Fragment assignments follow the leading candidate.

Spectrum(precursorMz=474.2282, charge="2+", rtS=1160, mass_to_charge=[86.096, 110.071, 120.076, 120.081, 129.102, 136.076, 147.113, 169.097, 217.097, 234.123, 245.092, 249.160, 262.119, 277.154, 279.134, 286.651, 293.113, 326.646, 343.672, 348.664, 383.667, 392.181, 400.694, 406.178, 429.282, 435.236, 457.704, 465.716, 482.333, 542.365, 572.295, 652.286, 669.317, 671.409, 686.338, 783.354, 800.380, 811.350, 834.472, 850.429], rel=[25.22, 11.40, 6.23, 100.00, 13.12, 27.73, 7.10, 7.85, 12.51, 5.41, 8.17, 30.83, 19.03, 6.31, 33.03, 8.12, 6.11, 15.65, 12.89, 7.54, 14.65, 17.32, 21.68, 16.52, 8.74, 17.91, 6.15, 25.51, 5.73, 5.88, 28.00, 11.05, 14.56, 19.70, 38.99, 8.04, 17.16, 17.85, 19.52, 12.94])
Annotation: 110.071 Imm-H; 120.081 Imm-F; 136.076 Imm-Y; 234.123 a2; 245.092 b2-17; 262.119 b2; 279.134 y2; 286.651 y4^2; 343.672 y5^2; 392.181 y6-17^2; 400.694 y6^2; 435.236 y3; 465.716 parent-17^2; 572.295 y4; 669.317 b5; 686.338 y5; 783.354 y6-17; 800.380 y6
Best hit: FNNHRPY
Certainty: firm, 98%
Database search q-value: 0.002; Observed mass: 946.442 Da; Specificity: one end was not made by the enzyme

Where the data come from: Biological source: Prevotella intermedia ATCC 25611 = DSM 20706. Experimental condition: strain: ATCC 25611. The enzyme used for digestion was trypsin. MS/MS acquired on Orbitrap Fusion Lumos.